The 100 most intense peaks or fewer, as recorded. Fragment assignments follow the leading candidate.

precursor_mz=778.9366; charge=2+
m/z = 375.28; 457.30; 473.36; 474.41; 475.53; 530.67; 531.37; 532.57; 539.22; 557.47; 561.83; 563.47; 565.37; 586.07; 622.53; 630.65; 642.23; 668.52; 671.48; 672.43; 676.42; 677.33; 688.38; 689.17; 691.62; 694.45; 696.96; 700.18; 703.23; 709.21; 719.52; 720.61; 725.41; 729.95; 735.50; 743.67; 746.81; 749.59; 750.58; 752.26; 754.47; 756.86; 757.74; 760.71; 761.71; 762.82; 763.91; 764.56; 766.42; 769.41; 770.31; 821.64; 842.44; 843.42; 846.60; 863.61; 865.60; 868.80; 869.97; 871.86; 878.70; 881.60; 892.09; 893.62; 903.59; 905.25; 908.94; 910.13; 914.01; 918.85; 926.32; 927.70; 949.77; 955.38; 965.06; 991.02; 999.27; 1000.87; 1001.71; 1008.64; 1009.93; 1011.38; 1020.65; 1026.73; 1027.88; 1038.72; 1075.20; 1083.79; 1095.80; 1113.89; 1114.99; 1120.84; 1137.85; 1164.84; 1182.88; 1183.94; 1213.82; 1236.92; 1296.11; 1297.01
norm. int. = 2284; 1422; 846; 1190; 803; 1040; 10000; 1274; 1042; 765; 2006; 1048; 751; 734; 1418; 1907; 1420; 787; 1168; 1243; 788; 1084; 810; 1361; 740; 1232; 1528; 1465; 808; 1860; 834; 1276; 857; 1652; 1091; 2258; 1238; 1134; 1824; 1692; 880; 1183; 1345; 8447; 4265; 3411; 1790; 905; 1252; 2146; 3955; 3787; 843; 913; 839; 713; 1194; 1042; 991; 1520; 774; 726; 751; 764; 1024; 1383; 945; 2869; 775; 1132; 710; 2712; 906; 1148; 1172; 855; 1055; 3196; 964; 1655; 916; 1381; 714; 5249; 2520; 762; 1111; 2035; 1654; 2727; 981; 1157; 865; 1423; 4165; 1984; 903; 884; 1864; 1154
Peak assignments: 474.41 = y4 | 531.37 = y5 | 630.65 = y6 | 743.67 = y7 | 871.86 = y8 | 1000.87 = y9 | 1113.89 = y10 | 700.18 = y13^2 | 750.58 = y14^2 | 557.47 = b6 | 927.70 = b9 | 1026.73 = b10 | 1083.79 = b11 | 1182.88 = b12 | 668.52 = b7-H2O | 1164.84 = b12-H2O | 770.31 = parent-H2O^2 | 532.57 = y5 M+1 | 1001.71 = y9 M+1 | 1027.88 = b10 M+1 | 1114.99 = y10 M+1 | 1183.94 = b12 M+1
Assignment: GTADVLEQLVGVLSR - 99%
Chemical formula: C67H117N19O23
Calculated monoisotopic mass: 1555.8570 Da
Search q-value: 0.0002
Neutral mass: 1555.859 Da

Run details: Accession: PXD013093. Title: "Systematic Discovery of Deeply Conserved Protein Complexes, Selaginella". This one is from Selaginella moellendorffii. The sample: run type: fraction series; material: green tissue; extract: native protein extract, size exclusion chromatography; fraction: SEC fraction 12. The enzyme used for digestion was trypsin. Instrument: Orbitrap Fusion Lumos. The fragment scans are low resolution (about ±0.5 m/z).